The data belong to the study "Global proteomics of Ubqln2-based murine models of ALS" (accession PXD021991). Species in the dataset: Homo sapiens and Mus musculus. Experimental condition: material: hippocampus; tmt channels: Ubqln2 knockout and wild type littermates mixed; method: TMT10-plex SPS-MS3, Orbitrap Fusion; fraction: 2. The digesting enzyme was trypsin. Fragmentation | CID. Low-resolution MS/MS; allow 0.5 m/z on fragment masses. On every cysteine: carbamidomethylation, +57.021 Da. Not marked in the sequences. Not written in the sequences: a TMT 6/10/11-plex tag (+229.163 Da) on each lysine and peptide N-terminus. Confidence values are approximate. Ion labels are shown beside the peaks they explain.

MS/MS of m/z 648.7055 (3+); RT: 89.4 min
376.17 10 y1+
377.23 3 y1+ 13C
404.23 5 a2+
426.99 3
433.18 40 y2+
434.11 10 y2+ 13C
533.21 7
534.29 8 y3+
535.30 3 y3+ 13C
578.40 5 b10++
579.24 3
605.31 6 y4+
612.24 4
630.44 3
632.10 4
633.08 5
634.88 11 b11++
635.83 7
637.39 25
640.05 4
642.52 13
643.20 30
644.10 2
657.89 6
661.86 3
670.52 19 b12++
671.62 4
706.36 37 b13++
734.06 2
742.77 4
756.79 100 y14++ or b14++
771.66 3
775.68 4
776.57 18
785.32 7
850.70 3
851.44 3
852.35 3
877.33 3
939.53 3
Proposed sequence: AMPSNSPVAALAATGK
Match probability: 90%
Modified residues: only the fixed ones | Formula: C79[13C]8H148N20[15N]2O25S | Precursor error: +1.6 ppm | Bond coverage: 6 of 15 | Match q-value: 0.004 | Protein match: Vesicle-associated membrane protein-associated protein B (Vapb, Q9QY76) | Protein's organism: Mus musculus